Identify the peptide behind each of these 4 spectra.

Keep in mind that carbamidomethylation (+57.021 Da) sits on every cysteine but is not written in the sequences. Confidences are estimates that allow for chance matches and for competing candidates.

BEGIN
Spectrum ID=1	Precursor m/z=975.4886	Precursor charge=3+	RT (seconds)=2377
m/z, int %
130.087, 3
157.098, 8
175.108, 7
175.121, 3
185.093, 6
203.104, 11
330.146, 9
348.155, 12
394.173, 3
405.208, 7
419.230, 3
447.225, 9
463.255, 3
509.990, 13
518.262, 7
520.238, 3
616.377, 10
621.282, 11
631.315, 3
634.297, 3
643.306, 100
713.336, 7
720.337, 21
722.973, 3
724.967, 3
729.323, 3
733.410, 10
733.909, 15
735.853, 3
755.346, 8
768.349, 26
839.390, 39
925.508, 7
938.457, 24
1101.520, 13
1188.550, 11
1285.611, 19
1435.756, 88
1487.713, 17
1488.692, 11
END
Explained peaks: 175.121 (y1 +R), 405.208 (y3 +TE), 520.238 (y4 +D), 621.282 (y5 +T), 768.349 (y6 +F), 839.390 (y7 +A), 938.457 (y8 +V), 1101.520 (y9 +Y), 1188.550 (y10 +S), 1285.611 (y11 +P), 643.306 (y11^2+), 1487.713 (y13 +TT), 634.297 (y11-H2O^2+), 735.853 (y13-NH3^2+), 157.098 (int(PS-CO)), 175.108 (int(TT-CO)), 185.093 (int(PS)), 203.104 (int(TT)), 330.146 (int(PSY-H2O)), 348.155 (int(PSY)), 419.230 (int(VAFT)), 447.225 (int(PSYV)), 518.262 (int(PSYVA))
Best candidate: [Acetyl]-GKVEIIANDQGNRTTPSYVAFTDTER
Match probability: 0.90

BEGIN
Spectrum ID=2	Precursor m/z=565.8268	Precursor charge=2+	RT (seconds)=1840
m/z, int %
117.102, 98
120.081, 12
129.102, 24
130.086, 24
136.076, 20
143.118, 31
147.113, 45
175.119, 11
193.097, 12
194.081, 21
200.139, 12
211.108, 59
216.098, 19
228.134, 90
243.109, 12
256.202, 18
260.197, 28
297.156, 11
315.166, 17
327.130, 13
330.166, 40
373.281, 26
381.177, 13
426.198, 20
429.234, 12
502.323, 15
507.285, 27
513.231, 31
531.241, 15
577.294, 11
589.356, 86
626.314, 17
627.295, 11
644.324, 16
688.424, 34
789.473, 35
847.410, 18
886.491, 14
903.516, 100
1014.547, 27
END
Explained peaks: 147.113 (y1 +K), 260.197 (y2 +I), 373.281 (y3 +L), 502.323 (y4 +E), 589.356 (y5 +S), 688.424 (y6 +V), 789.473 (y7 +T), 903.516 (y8 +N), 228.134 (b2 +VQ), 129.102 (y1-H2O), 130.086 (y1-NH3), 886.491 (y8-NH3), 1014.547 (y9-NH3), 507.285 (y9-H2O^2+), 211.108 (b2-NH3), 426.198 (b4-NH3), 200.139 (a2), 216.098 (int(NT)), 243.109 (int(QN)), 297.156 (int(NTV-H2O)), 315.166 (int(NTV)), 330.166 (int(SEL)), 429.234 (int(VSEL))
Best candidate: VQNTVSELIK
Match probability: 0.99

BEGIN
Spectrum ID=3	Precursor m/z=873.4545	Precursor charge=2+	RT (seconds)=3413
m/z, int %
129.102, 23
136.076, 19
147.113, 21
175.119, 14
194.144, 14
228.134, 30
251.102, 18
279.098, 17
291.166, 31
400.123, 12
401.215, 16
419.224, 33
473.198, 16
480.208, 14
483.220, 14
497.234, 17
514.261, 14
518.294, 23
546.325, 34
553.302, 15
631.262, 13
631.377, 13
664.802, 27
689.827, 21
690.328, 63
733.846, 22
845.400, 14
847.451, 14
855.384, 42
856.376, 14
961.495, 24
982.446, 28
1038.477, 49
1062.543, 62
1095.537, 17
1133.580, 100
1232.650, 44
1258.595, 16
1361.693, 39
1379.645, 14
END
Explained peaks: 147.113 (y1 +K), 291.166 (y3 +SG), 419.224 (y4 +Q), 518.294 (y5 +V), 631.377 (y6 +L), 847.451 (y8 +SE), 961.495 (y9 +N), 1062.543 (y10 +T), 1133.580 (y11 +A), 1232.650 (y12 +V), 1361.693 (y13 +E), 228.134 (b2 +LN), 514.261 (b4 +R[Deamidated]E), 129.102 (y1-H2O), 401.215 (y4-H2O), 497.234 (b4-NH3)
Best candidate: LNR[Deamidated]EVATNSELVQSGK
Match probability: 0.99

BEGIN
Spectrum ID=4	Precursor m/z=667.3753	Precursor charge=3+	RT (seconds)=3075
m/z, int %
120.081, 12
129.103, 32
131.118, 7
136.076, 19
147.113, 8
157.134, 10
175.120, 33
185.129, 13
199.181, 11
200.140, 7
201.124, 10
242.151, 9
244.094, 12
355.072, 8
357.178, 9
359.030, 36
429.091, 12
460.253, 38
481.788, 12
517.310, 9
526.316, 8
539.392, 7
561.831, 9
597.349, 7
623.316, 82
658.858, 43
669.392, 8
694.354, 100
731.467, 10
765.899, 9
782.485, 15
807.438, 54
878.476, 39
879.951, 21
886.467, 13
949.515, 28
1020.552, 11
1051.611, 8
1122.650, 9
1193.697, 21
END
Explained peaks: 175.120 (y1 +R), 460.253 (y4 +GLD), 623.316 (y5 +Y), 694.354 (y6 +A), 807.438 (y7 +I), 878.476 (y8 +A), 949.515 (y9 +A), 1020.552 (y10 +A), 129.103 (a1), 157.134 (int(AI-CO)), 185.129 (int(AI)), 244.094 (int(NE)), 357.178 (int(INE)), 136.076 (immonium Y)
Best candidate: [Carbamyl]-LRIINEPTAAAIAYGLDR
Match probability: 0.90

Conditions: Source species: Homo sapiens. Fragment ions were generated by HCD.